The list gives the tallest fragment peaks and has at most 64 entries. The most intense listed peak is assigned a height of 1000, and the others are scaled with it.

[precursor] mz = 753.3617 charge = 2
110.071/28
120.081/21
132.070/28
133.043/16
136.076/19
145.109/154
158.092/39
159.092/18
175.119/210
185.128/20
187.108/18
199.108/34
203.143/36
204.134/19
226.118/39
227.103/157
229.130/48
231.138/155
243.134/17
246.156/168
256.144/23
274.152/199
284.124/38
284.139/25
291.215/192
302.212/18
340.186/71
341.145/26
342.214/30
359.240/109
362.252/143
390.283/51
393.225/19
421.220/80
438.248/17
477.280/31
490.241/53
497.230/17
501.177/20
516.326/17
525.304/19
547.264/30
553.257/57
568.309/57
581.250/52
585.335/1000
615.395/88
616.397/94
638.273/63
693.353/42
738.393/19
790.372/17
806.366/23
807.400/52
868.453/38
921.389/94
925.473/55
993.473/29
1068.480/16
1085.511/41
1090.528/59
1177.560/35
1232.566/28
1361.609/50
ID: (+144.10)-EFC(+57.02)GPADPEIAR
Match confidence: confident
Chemical formula: C62[13C]3H100N17[15N]O21S
Calculated monoisotopic mass: 1504.7102 Da
Precursor mass error: -0.9 ppm
Bonds covered: 9 of 11
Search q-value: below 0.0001
Labelled peaks: imm. F 120.081, imm. C(cam) 133.043, intact tag 145.109, y1-NH3+ 158.092, y1+ 175.119, int(IA) 185.128, int(PE-CO) 199.108, int(GPA) 226.118, int(PE) 227.103, y2-NH3+ 229.130, int(EI) 243.134, y2+ 246.156, b1+ 274.152, int(PAD) 284.124, int(PEI) 340.186, int(GPAD) 341.145, y3-NH3+ 342.214, y3+ 359.240, a2+ 393.225, b2+ 421.220, a3+ 553.257, y5-NH3+ 568.309, b3+ 581.250, y5+ 585.335, b4+ 638.273, b6+ 806.366, y8+ 868.453, b7+ 921.389, y9+ 925.473, y10-NH3+ 1068.480, y10+ 1085.511, y11+ 1232.566

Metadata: Organism(s): Mus musculus. Sample conditions: material: sperm; itraq mix: Cmtm4 knockout and wild type. Proteins were cut into peptides with trypsin. Spectrometer: Q Exactive.